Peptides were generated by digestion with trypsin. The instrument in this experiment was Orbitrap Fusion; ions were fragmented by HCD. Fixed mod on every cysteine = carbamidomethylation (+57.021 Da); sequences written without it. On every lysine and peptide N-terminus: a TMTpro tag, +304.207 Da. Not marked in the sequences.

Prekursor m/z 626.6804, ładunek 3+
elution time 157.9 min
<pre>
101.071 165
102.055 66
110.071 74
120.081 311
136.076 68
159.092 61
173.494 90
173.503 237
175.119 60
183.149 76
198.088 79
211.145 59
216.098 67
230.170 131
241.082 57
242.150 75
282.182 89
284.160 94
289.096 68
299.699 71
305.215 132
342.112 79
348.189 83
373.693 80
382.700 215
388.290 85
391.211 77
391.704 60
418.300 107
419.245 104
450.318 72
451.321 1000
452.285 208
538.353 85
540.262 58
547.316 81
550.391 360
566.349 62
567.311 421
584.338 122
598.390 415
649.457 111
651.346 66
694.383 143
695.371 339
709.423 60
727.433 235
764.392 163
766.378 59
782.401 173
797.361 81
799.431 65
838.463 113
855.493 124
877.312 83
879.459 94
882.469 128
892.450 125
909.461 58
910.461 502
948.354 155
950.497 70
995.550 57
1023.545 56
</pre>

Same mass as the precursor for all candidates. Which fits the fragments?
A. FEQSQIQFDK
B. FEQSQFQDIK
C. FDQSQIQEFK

Option C, FDQSQIQEFK. The matched b and y ions number 3 for A, 2 for B and 11 for C.

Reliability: 0.99
Ion assignments: 451.321 (y1) | 598.390 (y2) | 299.699 (y2^2) | 727.433 (y3) | 855.493 (y4) | 452.285 (b1) | 567.311 (b2) | 695.371 (b3) | 782.401 (b4) | 910.461 (b5) | 1023.545 (b6) | 709.423 (y3-H2O) | 838.463 (y4-NH3) | 419.245 (y4-H2O^2) | 764.392 (b4-H2O) | 892.450 (b5-H2O) | 882.469 (a5) | 995.550 (a6) | 198.088 (int. QS-H2O) | 216.098 (int. QS) | 242.150 (int. QI) | 101.071 (Q immonium) | 102.055 (E immonium) | 120.081 (F immonium) | 305.215 (tag ion)